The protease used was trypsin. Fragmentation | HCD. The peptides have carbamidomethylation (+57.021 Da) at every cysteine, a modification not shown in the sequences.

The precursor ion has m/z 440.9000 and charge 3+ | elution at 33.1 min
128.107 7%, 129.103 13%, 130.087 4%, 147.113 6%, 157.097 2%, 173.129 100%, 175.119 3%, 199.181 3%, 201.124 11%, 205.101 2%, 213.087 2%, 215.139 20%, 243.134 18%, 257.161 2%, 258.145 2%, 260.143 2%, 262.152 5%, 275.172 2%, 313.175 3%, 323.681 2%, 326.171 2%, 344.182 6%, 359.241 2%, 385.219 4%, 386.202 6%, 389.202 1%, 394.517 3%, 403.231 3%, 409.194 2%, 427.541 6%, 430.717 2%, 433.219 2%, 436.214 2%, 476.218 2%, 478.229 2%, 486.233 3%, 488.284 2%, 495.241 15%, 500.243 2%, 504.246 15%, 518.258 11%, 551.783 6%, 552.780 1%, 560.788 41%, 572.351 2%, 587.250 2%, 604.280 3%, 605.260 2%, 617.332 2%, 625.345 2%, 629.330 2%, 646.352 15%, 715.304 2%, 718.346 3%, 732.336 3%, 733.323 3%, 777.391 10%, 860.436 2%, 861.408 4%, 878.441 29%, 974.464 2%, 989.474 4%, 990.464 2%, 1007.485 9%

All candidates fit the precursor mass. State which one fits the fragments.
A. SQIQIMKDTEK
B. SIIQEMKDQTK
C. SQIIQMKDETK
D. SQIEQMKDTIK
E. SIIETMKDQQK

It's E: SIIETMKDQQK. The b and y ion matches total 2 for A, 6 for B, 2 for C, 2 for D and 14 for E.

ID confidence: 99%
Annotation: 129.103 [y1-H2O] | 130.087 [y1-NH3] | 147.113 [y1] | 173.129 [a2] | 201.124 [b2] | 215.139 [int(IE-CO)] | 243.134 [int(IE)] | 257.161 [y2-H2O] | 258.145 [y2-NH3] | 260.143 [int(MK)] | 275.172 [y2] | 323.681 [y5 2+] | 326.171 [int(IET-H2O)] | 344.182 [int(IET)] | 385.219 [y3-H2O] | 386.202 [y3-NH3] | 389.202 [y6 2+] | 403.231 [y3] | 430.717 [y7-H2O 2+] | 476.218 [int(TMKD)] | 495.241 [y8-H2O 2+] | 500.243 [y4-H2O] | 504.246 [y8 2+] | 518.258 [y4] | 551.783 [y9-H2O 2+] | 560.788 [y9 2+] | 617.332 [y10 2+] | 629.330 [y5-NH3] | 646.352 [y5] | 777.391 [y6] | 860.436 [y7-H2O] | 861.408 [y7-NH3] | 878.441 [y7] | 989.474 [y8-H2O] | 990.464 [y8-NH3] | 1007.485 [y8]